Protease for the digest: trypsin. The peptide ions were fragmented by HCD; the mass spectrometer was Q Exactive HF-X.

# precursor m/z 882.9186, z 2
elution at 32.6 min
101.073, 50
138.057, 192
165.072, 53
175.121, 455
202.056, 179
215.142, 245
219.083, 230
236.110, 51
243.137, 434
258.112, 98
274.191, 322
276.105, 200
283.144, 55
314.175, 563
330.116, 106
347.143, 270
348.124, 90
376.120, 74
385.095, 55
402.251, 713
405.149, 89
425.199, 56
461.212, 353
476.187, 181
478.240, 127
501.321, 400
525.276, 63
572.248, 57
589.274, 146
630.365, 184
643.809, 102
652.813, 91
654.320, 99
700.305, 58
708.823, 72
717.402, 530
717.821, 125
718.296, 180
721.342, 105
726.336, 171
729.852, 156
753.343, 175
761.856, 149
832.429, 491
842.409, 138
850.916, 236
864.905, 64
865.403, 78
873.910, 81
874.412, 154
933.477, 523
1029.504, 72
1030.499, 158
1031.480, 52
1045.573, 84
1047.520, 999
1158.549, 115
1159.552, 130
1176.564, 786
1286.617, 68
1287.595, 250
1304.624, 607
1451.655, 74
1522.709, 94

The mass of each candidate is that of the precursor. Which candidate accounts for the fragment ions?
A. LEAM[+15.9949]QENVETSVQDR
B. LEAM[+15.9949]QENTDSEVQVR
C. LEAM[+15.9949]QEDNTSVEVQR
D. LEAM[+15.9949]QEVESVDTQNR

LEAM[+15.9949]QENTDSEVQVR, listed as B.

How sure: near certain
Identified fragments: y9 1047.520, y10 1176.564, y3 402.251, y11 1304.624, b3 314.175, y6 717.402, y8 933.477, y7 832.429, y1 175.121, b2 243.137, y4 501.321, b4 461.212, y2 274.191, internal-AM[+15.9949]Q 347.143, y11-NH3 1287.595, a2 215.142, parent-CH4SO 2+ 850.916, internal-AM[+15.9949] 219.083, internal-M[+15.9949]Q 276.105, y5 630.365, internal-EAM[+15.9949]Q 476.187, y13-NH3 2+ 753.343, y12 2+ 726.336, y9-NH3 1030.499, y13-CH4SO 2+ 729.852, parent-NH3 2+ 874.412, y13 2+ 761.856, b5 589.274, y10-H2O 13C 1159.552, y12-NH3 2+ 717.821, y10-H2O 1158.549, internal-EAM[+15.9949]-H2O 330.116, y11-H2O 2+ 643.809, b6-CH4SO 654.320, internal-QE 258.112, y13 1522.709, y11 2+ 652.813, internal-EAM[+15.9949] 348.124, internal-M[+15.9949]QE 405.149, parent-H2O 2+ 873.910, y12 1451.655, y9-H2O 1029.504, y11-H2O 1286.617, b5-CH4SO 525.276, b6-H2O 700.305, b5-NH3 572.248, immonium Q 101.073